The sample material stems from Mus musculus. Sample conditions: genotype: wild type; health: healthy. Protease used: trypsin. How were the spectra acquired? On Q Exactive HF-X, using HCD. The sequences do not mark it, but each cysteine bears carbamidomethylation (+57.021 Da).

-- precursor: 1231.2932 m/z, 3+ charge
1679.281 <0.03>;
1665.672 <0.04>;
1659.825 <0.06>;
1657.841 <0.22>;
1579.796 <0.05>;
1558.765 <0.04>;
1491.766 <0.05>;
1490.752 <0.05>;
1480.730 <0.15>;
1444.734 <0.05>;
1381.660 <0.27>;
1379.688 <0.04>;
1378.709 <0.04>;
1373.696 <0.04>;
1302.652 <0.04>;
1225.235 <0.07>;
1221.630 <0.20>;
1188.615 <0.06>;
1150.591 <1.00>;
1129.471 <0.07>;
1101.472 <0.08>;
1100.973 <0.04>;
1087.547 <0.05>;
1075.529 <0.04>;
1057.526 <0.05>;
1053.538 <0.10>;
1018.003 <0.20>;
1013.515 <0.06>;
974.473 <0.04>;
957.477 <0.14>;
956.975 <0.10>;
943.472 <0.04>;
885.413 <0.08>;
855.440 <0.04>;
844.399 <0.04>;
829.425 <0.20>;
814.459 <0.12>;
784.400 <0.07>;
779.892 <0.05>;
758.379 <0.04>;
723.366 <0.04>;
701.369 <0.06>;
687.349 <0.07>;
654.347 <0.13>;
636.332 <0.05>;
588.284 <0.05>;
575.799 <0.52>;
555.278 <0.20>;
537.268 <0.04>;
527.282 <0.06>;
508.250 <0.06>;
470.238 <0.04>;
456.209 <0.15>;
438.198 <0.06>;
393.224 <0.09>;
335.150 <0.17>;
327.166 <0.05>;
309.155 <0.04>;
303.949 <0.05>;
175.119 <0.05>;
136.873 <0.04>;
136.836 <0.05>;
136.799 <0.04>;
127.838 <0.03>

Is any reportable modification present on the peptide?
Negative.

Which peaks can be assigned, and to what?
y1: 175.119
int(PAGT): 327.166
y3: 393.224
int(PAGTE): 456.209
y8-17^2+: 470.238
y4: 508.250
int(PAGTEV): 555.278
y10^2+: 575.799
b5: 588.284
b12^2+: 687.349
b6: 701.369
b14^2+: 779.892
y6: 784.400
b7: 814.459
b15^2+: 829.425
y7: 855.440
b8: 974.473
y19^2+: 1018.003
y9: 1053.538
b9-18: 1057.526
b9: 1075.529
y10: 1150.591
b10: 1188.615
y11: 1221.630
b11: 1302.652
b12: 1373.696
y12: 1381.660
b13: 1444.734
y13: 1480.730
b14: 1558.765
y14: 1579.796
b15: 1657.841

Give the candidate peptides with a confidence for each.
KCLGELICTLNAANVPAGTEVVCAPPTAYIDFAR (0.90)